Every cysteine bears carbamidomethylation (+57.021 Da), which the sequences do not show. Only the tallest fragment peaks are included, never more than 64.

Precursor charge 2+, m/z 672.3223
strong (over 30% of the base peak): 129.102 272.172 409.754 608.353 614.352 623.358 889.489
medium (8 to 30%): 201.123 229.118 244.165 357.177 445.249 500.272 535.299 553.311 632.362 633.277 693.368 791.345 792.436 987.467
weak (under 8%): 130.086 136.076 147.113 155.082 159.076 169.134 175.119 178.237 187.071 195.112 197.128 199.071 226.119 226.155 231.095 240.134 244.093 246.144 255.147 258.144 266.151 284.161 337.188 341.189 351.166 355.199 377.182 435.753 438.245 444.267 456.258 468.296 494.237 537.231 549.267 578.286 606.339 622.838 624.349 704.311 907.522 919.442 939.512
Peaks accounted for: [(175.119, "y1"), (272.172, "y2"), (633.277, "y5"), (704.311, "y6"), (791.345, "y7"), (987.467, "y9"), (494.237, "y9^2+"), (229.118, "b2"), (357.177, "b3"), (255.147, "y2-17"), (341.189, "y3-98"), (438.245, "y4-98"), (535.299, "y5-98"), (606.339, "y6-98"), (792.436, "y8-98"), (889.489, "y9-98"), (445.249, "y9-98^2+"), (549.267, "y10-18^2+"), (201.123, "a2"), (240.134, "internal-VSA-18"), (258.144, "internal-VSA"), (266.151, "internal-APP"), (284.161, "internal-PVS"), (355.199, "internal-PVSA")]
Likeliest peptide: LDQPVSAPPS[+79.9663]PR [95%]
Chemical formula: C55H91N16O21P | Error: +1.4 ppm | Share of listed intensity explained: 36% | Bond coverage: 7 of 11 | Order taken from the database: L1-D2, P4-V5, P8-S10

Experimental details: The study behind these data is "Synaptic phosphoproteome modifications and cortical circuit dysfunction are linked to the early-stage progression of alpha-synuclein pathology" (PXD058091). The sample was sourced from Mus musculus. Sample conditions: strain: C57; material: sensorimotor cortex homogenate; treatment: alpha-synuclein preformed fibrils; time: 3 months post-injection; extract: phosphopeptide enrichment (PolyMAC). Proteolysis was carried out with trypsin. The mass spectrometer used was Orbitrap Fusion Lumos, with HCD as the fragmentation method.